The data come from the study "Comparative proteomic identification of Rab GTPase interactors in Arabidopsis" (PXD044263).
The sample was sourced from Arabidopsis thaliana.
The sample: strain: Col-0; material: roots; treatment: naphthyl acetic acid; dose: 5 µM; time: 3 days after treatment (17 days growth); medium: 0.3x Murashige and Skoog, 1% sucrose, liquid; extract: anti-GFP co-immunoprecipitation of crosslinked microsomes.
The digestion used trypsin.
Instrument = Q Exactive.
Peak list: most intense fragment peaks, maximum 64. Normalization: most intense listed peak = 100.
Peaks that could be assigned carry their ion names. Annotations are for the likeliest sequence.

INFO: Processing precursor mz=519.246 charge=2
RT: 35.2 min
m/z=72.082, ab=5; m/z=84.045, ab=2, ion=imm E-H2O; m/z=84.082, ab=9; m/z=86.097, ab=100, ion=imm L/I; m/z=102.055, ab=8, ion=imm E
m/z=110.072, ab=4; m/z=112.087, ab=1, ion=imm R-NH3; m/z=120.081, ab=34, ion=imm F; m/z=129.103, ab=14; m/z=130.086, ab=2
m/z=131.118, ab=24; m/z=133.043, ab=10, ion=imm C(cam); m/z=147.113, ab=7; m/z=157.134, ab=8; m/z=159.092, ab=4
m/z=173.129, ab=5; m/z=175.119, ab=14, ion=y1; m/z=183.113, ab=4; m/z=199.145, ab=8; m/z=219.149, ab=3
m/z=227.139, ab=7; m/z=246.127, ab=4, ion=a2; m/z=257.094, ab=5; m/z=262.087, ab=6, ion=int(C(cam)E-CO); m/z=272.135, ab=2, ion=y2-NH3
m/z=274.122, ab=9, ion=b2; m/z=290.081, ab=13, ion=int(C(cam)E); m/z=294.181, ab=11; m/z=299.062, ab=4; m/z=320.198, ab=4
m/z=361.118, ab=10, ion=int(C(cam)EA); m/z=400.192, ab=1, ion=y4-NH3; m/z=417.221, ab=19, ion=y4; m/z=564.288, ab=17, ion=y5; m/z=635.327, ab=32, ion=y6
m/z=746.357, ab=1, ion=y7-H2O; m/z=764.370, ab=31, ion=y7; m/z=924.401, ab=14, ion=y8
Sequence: IC(cam)EAFGANR (near certain)
Mods: carbamidomethylation on C2
Calculated monoisotopic mass: 1036.4760 Da
Backbone bonds with an ion: 6 of 8
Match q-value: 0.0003
Precursor neutral mass: 1036.477 Da
Residues the ladder does not order: G6-N8